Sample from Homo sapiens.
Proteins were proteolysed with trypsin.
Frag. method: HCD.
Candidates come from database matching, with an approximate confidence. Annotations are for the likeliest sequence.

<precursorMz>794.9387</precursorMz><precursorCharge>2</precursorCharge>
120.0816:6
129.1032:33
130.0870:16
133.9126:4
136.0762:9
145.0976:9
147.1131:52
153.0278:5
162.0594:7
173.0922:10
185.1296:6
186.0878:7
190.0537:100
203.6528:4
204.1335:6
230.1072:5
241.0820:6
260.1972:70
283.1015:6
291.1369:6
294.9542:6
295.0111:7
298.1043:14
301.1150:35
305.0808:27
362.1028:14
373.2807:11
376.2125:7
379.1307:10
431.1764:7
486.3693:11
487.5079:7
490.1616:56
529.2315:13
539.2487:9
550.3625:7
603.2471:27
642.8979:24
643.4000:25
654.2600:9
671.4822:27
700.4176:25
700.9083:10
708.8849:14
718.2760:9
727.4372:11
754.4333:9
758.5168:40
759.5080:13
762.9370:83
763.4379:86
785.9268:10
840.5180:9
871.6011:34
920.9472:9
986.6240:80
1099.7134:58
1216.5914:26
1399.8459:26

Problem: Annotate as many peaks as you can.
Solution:
* 147.1131 = y1
* 260.1972 = y2
* 373.2807 = y3
* 486.3693 = y4
* 671.4822 = y6
* 758.5168 = y7
* 871.6011 = y8
* 986.6240 = y9
* 1099.7134 = y10
* 550.3625 = y10++
* 642.8979 = y12++
* 603.2471 = b5
* 718.2760 = b6
* 1216.5914 = b11
* 129.1032 = y1-H2O
* 130.0870 = y1-NH3
* 762.9370 = prec-CH4SO++
* 785.9268 = prec-H2O++
* 643.4000 = y12++ iso1
* 763.4379 = prec-CH4SO++ iso1

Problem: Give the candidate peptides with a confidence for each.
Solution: (+43.01)-M(+15.99)NGQLDLSGKLIIK, 90%

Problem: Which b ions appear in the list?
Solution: b5, b6 and b11.

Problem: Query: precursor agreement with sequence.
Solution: Using the theoretical m/z of 794.9400, one obtains an error of -1.6 ppm.

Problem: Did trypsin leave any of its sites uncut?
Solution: 1 missed, following K10.